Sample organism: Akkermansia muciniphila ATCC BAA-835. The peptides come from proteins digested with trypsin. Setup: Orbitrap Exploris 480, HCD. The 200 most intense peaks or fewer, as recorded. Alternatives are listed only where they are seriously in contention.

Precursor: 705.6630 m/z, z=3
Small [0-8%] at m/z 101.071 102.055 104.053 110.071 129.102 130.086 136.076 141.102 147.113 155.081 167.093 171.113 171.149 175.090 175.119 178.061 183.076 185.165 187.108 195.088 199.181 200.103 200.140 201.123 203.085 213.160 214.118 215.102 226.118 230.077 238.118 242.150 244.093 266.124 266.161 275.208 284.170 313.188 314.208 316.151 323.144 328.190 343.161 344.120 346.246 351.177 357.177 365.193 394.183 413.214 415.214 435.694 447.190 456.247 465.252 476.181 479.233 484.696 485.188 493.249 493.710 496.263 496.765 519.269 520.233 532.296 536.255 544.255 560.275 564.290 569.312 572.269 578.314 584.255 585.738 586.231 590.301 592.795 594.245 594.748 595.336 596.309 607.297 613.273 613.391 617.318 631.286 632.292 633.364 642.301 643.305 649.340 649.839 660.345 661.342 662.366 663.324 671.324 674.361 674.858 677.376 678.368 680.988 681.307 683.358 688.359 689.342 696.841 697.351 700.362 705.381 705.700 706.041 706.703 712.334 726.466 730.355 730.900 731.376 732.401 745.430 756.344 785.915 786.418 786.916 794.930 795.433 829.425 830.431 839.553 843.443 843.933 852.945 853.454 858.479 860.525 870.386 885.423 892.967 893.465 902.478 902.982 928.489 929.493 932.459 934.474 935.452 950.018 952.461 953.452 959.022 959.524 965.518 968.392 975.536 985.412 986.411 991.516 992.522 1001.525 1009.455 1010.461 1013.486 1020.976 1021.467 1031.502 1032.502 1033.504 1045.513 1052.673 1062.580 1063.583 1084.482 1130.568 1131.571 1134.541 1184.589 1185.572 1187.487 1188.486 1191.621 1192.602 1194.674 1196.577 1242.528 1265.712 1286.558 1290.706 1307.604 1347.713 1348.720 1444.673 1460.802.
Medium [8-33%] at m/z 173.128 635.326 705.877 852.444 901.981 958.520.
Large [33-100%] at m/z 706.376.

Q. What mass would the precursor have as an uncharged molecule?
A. 2113.967 Da, found by subtracting 1.00728 from the m/z and multiplying the difference by 3.

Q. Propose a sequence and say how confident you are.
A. GHAVNYNNDVCVVVSMEHK 99%

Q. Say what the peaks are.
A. 102.055 immonium E, 104.053 immonium M, 110.071 immonium H, 129.102 y1-H2O, 130.086 y1-NH3, 136.076 immonium Y, 147.113 y1, 167.093 a2, 195.088 b2, 266.124 b3, 266.161 y2-H2O, 284.170 y2, 316.151 y5++, 344.120 int NND, 365.193 b4, 413.214 y3, 415.214 y7++, 435.694 b8++, 447.190 int VSME, 479.233 b5, 484.696 b9-NH3++, 544.255 y4, 585.738 b11-NH3++, 594.245 b11++, 594.748 b11++ isotope, 613.273 y5-H2O, 631.286 y5, 632.292 y5 isotope, 642.301 b6, 643.305 b6 isotope, 671.324 y12-H2O++, 730.355 y6, 756.344 b7, 829.425 y7, 830.431 y7 isotope, 870.386 b8, 928.489 y8, 929.493 y8 isotope, 968.392 b9-NH3, 985.412 b9, 986.411 b9 isotope, 1013.486 y9-H2O, 1020.976 y18-NH3++, 1031.502 y9, 1032.502 y9 isotope, 1033.504 y9 2nd isotope, 1084.482 b10, 1130.568 y10, 1131.571 y10 isotope, 1187.487 b11, 1188.486 b11 isotope, 1286.558 b12

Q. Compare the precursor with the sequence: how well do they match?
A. m/z calculated: 705.6631. Resulting error: -0.1 ppm.